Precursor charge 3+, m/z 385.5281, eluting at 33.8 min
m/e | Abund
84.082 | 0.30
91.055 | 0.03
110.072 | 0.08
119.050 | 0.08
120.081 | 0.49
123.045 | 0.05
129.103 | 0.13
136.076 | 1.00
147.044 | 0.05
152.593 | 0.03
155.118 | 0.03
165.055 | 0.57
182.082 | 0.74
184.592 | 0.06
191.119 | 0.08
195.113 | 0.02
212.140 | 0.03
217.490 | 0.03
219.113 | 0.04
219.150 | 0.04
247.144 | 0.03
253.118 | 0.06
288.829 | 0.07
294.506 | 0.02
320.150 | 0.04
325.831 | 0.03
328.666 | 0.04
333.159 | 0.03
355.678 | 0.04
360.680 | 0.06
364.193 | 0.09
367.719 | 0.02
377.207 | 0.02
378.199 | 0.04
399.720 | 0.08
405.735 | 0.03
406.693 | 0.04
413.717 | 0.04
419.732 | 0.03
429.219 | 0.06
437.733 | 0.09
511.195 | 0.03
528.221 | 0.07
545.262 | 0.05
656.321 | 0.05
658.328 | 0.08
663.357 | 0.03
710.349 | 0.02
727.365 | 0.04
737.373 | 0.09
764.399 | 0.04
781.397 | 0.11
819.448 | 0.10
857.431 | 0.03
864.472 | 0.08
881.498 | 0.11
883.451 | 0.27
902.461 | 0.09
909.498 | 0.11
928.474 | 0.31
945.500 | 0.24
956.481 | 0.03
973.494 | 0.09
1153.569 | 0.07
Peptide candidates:
1. KM[+15.9949]HDKVFAY, 0.99
Calculated monoisotopic mass: 1153.5590 Da; Backbone bonds with an ion: 5 of 8; Protein's organism: Homo sapiens
Fragment annotation:
84.082: immonium K-NH3
110.072: immonium H
120.081: immonium F
136.076: immonium Y
182.082: y1
191.119: internal FA-CO
212.140: b2-CH4SO
219.113: internal FA
219.150: internal VF-CO
247.144: internal VF
253.118: y2
320.150: b5-NH3++
328.666: b5++
364.193: precursor-CH4SO+++
378.199: b6++
511.195: b4-NH3
528.221: b4
656.321: b5
737.373: b6-H2O
902.461: b7
909.498: b8-CH4SO
945.500: a8
956.481: b8-NH3
973.494: b8

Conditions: Source species: Homo sapiens. Experimental condition: extract: MHC class I immunoprecipitated peptides. Protease: none. Data were collected on orbitrap.